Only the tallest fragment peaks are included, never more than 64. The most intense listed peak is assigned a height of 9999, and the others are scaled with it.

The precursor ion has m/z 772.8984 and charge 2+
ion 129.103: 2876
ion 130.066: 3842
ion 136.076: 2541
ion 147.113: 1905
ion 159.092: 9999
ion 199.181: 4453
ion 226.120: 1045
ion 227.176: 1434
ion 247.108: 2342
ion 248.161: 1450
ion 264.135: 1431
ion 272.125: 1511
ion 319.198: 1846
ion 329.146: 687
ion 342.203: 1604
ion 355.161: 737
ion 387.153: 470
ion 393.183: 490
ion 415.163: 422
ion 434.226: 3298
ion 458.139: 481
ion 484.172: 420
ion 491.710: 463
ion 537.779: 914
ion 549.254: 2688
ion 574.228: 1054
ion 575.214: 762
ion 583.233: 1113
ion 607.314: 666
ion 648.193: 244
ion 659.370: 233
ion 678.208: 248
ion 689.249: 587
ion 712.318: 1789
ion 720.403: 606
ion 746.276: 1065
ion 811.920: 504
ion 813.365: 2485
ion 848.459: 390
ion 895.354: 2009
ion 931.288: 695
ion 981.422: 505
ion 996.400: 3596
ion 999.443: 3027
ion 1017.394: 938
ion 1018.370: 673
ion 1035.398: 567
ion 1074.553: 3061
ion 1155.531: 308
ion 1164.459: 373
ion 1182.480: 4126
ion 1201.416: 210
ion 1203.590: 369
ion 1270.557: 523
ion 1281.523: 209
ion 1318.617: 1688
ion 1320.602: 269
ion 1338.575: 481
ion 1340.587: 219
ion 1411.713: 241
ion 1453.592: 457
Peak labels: 147.113 is y1 +K, 393.183 is y3 +MD, 607.314 is y5 +TL, 720.403 is y6 +L, 848.459 is y7 +Q, 1074.553 is y9 +PE, 537.779 is y9²⁺, 1203.590 is y10 +E, 1318.617 is y11 +D, 227.176 is b2 +LI, 342.203 is b3 +D, 129.103 is y1-H2O, 199.181 is a2, 355.161 is internal-PEQ
Suggested sequence: LIDEPEQLTLMDK (prob. 0.99)
Formula: C67H113N15O24S
Explained intensity: 25%
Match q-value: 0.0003
Species: Plasmodium falciparum

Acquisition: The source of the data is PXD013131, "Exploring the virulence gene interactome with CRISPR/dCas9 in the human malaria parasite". Sample species: Plasmodium falciparum 3D7. The proteins underwent trypsin digestion. Spectra from Q Exactive HF-X, fragmentation method HCD.